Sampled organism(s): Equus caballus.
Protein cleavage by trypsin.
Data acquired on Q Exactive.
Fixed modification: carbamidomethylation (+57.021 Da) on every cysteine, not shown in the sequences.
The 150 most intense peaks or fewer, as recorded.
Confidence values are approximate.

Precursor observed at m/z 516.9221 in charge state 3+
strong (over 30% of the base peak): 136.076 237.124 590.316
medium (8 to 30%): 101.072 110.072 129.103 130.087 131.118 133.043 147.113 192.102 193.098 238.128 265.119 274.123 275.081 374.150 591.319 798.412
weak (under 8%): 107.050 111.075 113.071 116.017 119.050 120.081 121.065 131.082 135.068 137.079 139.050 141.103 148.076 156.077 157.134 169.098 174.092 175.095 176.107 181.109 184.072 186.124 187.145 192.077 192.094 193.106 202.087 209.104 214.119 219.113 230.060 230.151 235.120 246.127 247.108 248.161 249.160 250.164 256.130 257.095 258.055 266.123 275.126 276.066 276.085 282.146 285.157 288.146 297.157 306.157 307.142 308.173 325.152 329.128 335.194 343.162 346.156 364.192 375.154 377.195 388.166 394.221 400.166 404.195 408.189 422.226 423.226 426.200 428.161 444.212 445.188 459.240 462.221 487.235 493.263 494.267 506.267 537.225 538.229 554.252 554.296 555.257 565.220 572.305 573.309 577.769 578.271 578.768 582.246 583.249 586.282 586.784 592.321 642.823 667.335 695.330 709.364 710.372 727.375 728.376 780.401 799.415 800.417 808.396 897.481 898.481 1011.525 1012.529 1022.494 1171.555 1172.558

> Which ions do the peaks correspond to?
147.113 -> y1 +K, 248.161 -> y2 +T, 335.194 -> y3 +S, 422.226 -> y4 +S, 493.263 -> y5 +A, 590.316 -> y6 +P, 727.375 -> y7 +H, 364.192 -> y7++, 798.412 -> y8 +A, 897.481 -> y9 +V, 1011.525 -> y10 +N, 506.267 -> y10++, 1171.555 -> y11 +C, 586.282 -> y11++, 642.823 -> y12++ +I, 265.119 -> b2 +TY, 129.103 -> y1-H2O, 130.087 -> y1-NH3, 230.151 -> y2-H2O, 572.305 -> y6-H2O, 709.364 -> y7-H2O, 780.401 -> y8-H2O, 577.769 -> y11-NH3++, 247.108 -> b2-H2O, 237.124 -> a2, 141.103 -> int. PA-CO, 169.098 -> int. PA, 181.109 -> int. AH-CO, 186.124 -> int. NV-CO, 209.104 -> int. AH, 214.119 -> int. NV, 235.120 -> int. HP, 246.127 -> int. IC-CO, 256.130 -> int. PAS, 274.123 -> int. IC, 275.081 -> int. CN, 285.157 -> int. NVA, 306.157 -> int. AHP, 308.173 -> int. VAH, 343.162 -> int. PASS, 374.150 -> int. CNV, 377.195 -> int. AHPA, 388.166 -> int. ICN, 444.212 -> int. PASST, 445.188 -> int. CNVA, 487.235 -> int. ICNV, 110.072 -> H immonium, 133.043 -> C(cam) immonium, 136.076 -> Y immonium, 111.075 -> H immonium isotope, 137.079 -> Y immonium isotope, 238.128 -> a2 isotope, 266.123 -> b2 isotope, 275.126 -> int. IC isotope, 276.085 -> int. CN isotope, 375.154 -> int. CNV isotope, 423.226 -> y4 isotope, 494.267 -> y5 isotope, 573.309 -> y6-H2O isotope, 578.271 -> y11-NH3++ isotope, 578.768 -> y11-NH3++ 2nd isotope, 586.784 -> y11++ isotope, 591.319 -> y6 isotope, 592.321 -> y6 2nd isotope, 710.372 -> y7-H2O isotope, 728.376 -> y7 isotope, 799.415 -> y8 isotope, 800.417 -> y8 2nd isotope, 898.481 -> y9 isotope, 1012.529 -> y10 isotope, 1172.558 -> y11 isotope

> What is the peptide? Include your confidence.
TYICNVAHPASSTK
Confidence: very strong

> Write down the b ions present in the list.
b2.